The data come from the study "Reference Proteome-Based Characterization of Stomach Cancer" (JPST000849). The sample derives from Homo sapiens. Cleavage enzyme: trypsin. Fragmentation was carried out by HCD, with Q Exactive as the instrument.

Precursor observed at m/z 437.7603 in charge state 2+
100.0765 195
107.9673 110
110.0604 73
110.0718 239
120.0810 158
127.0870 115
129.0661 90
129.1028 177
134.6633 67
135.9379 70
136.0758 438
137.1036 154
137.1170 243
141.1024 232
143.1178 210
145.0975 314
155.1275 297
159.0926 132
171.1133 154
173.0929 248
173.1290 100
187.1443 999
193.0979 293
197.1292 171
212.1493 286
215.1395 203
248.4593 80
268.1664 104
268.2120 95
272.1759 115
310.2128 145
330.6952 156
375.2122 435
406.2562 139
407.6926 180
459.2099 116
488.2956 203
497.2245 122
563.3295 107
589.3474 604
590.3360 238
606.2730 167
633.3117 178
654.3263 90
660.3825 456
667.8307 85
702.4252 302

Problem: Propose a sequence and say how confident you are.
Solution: ATITLYGK(+8)
Posterior probability: 99%

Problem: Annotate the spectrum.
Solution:
155.1275,y1
212.1493,y2
375.2122,y3
488.2956,y4
589.3474,y5
702.4252,y6
173.0929,b2
137.1170,y1-18
268.1664,b3-18
145.0975,a2
136.0758,imm Y

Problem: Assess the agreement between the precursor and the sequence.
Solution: Theoretical m/z = 437.7598, thus error = +1.1 ppm.

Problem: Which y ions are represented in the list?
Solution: y1, y2, y3, y4, y5 and y6.